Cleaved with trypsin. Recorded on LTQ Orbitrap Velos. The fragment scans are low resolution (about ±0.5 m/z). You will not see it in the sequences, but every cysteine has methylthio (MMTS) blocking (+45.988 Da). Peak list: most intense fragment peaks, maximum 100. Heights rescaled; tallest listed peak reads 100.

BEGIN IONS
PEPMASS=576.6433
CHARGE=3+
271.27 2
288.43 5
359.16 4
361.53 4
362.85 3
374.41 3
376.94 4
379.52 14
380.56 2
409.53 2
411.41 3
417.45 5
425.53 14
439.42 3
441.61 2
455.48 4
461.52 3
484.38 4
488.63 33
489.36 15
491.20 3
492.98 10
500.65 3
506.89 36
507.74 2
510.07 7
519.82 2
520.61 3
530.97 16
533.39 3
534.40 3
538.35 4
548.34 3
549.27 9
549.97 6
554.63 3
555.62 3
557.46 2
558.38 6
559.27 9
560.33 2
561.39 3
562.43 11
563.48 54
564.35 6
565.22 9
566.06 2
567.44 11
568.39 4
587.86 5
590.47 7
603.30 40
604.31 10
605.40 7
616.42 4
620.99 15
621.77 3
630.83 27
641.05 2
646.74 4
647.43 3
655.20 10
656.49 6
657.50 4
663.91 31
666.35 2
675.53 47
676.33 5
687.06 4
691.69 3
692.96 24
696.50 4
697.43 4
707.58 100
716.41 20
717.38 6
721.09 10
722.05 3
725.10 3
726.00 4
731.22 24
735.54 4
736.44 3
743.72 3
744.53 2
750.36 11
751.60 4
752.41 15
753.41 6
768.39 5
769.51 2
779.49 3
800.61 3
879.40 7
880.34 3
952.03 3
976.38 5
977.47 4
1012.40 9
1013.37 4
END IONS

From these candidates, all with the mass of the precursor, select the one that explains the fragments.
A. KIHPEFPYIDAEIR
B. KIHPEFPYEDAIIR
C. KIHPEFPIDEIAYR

Option: A; peptide: KIHPEFPYIDAEIR. Matched ions (b and y): 23 for A, 19 for B and 14 for C.

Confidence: 99%
Assignments: 425.53: b7^2 | 488.63: y8^2 | 506.89: b8^2 | 562.43: y9^2 | 563.48: b9^2 | 603.30: y5 | 604.31: y5+i | 620.99: b10^2 | 675.53: y11^2 | 716.41: y6 | 717.38: y6+i | 721.09: b12^2 | 752.41: b6 | 753.41: b6+i | 879.40: y7 | 880.34: y7+i | 1012.40: b8 | 1013.37: b8+i